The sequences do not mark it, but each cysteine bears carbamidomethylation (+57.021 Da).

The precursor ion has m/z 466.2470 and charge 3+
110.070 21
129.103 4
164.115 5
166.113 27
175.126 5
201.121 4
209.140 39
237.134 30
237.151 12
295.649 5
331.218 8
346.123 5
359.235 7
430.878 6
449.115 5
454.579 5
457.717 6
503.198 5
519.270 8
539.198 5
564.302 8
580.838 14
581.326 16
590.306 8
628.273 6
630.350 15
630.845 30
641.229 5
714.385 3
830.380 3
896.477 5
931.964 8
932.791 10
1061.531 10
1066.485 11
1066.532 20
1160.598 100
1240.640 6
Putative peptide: HVVEVTAQSDRR
Probability: 90%
PTMs: none
Error: -1.9 ppm
Backbone bonds with an ion: 3 of 11
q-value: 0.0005
Order not fixed by the main ion series: H1-V2, E4-D10
Peak identities:
110.070 21 H immonium
129.103 4 unknown
164.115 5 unknown
166.113 27 y2^2
175.126 5 unknown
201.121 4 int. VT
209.140 39 a2
237.134 30 b2
237.151 12 unknown
295.649 5 unknown
331.218 8 y2
346.123 5 unknown
359.235 7 unknown
430.878 6 unknown
449.115 5 unknown
454.579 5 unknown
457.717 6 unknown
503.198 5 unknown
519.270 8 unknown
539.198 5 unknown
564.302 8 unknown
580.838 14 unknown
581.326 16 unknown
590.306 8 unknown
628.273 6 unknown
630.350 15 unknown
630.845 30 unknown
641.229 5 unknown
714.385 3 unknown
830.380 3 unknown
896.477 5 unknown
931.964 8 unknown
932.791 10 unknown
1061.531 10 y9
1066.485 11 unknown
1066.532 20 unknown
1160.598 100 y10
1240.640 6 unknown

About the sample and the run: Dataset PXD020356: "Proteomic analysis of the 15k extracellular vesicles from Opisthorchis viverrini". The sample was prepared from Opisthorchis viverrini. The sample: material: extracellular vesicles pelleting at 15,000 g (microvesicles); extract: EV cargo (luminal) proteins. The proteins underwent trypsin digestion. The experiment used TripleTOF 6600 as its mass spectrometer.